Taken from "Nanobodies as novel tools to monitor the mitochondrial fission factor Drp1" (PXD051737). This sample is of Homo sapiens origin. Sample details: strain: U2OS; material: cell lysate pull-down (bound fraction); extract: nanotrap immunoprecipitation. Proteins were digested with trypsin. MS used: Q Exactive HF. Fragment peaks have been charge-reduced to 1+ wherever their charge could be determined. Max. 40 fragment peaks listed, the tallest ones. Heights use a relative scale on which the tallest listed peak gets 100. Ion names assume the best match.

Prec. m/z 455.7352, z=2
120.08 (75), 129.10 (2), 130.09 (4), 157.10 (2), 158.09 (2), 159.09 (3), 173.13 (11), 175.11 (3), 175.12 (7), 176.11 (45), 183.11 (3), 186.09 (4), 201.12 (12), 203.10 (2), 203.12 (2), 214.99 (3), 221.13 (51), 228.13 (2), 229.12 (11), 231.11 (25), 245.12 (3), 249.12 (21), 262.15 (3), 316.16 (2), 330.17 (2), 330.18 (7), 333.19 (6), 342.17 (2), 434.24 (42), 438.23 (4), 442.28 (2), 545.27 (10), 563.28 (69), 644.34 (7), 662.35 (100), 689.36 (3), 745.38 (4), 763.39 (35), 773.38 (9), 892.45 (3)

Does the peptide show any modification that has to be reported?
No.

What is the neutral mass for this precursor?
909.456 Da, the result of (m/z minus 1.00728) times 2.

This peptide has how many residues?
Peptide length = 8 residues.

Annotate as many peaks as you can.
120.08: immonium F; 158.09: y1-NH3; 173.13: int TV-CO; 175.12: y1; 183.11: int TV-H2O; 201.12: int TV; 221.13: a2; 229.12: int VE; 231.11: b2-H2O; 245.12: y2-NH3; 249.12: b2; 262.15: y2; 316.16: y3-NH3; 330.17: int TVE; 330.18: b3-H2O; 333.19: y3; 434.24: y4; 545.27: y5-H2O; 563.28: y5; 644.34: y6-H2O; 662.35: y6; 745.38: y7-H2O; 763.39: y7

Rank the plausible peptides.
1. FTVETASR (prob. 99%)

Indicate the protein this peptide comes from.
DNA topoisomerase 2-alpha (TOP2A, P11388), residues 177 to 184.

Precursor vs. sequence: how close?
Calculated m/z: 455.7351; error: +0.3 ppm.

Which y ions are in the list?
y1, y2, y3, y4, y5, y6 and y7.

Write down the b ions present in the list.
b2.